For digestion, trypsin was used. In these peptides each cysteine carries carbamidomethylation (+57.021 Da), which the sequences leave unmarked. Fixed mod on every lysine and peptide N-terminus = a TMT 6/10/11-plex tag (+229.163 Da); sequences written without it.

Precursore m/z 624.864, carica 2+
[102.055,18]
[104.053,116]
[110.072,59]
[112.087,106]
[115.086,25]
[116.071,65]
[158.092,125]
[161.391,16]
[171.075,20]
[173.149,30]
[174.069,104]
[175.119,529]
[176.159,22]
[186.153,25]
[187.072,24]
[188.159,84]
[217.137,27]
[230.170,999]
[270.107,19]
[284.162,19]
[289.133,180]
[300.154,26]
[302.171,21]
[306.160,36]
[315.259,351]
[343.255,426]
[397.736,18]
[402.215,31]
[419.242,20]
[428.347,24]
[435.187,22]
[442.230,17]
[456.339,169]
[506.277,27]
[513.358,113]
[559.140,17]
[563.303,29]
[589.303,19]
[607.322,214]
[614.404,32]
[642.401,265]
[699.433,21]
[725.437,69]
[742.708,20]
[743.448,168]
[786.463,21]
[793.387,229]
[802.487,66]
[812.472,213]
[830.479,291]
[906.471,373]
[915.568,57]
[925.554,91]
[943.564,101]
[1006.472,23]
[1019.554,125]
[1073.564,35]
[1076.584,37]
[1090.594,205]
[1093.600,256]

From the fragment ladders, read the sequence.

Precursor m/z = 624.864, charge = 2+, neutral mass = 1247.713 Da.

y series, read from the C-terminus, beginning at water plus a proton (19.018):
y1 175.119: +156.101 = R
y2 306.160: +131.041 = M
y3 419.242: +113.082 = L/I
y4 506.277: +87.035 = S
y5 607.322: +101.045 = T
y? 793.387: +186.065 = tentatively W, or A + D, or E + G, order unknown
y? 906.471: +113.084 = L/I
Mass difference, last y ion to MH+: 342.25 = L/I with the terminal +229.16

We read the b series from the N-terminus, starting from a proton (1.007):
b1 343.255: +342.248 = L/I with the terminal +229.16
b2 456.339: +113.084 = L/I
b3 513.358: +57.019 = G
b4 642.401: +129.043 = E
b5 743.448: +101.047 = T
b6 830.479: +87.031 = S
b7 943.564: +113.085 = L/I
What remains between the final b ion and the whole peptide (MH+, less water)? 287.15 = tentatively M + R, or T + W, order unknown

Matched to ILGETSLMR, 1247.711 Da calc. The mass differences alone cannot distinguish L from I.

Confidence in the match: almost certain, 99%
Fragment assignments: whole tag 230.170 | y1 175.119 | b1 343.255 | y8 906.471 | a1 315.259 | b6 830.479 | b4 642.401 | y7 793.387 | y5 607.322 | b6-18 812.472 | y2-17 289.133 | b2 456.339 | b5 743.448 | y1-17 158.092 | imm M 104.053 | b3 513.358 | imm R-17 112.087 | b7 943.564 | b7-18 925.554 | b5-18 725.437 | a6 802.487 | a7 915.568 | y2 306.160 | a4 614.404 | y3-17 402.215 | y4 506.277 | internal LGE 300.154 | internal GE 187.072 | a2 428.347 | internal TSL 302.171 | y3 419.242 | internal TSL-18 284.162 | imm E 102.055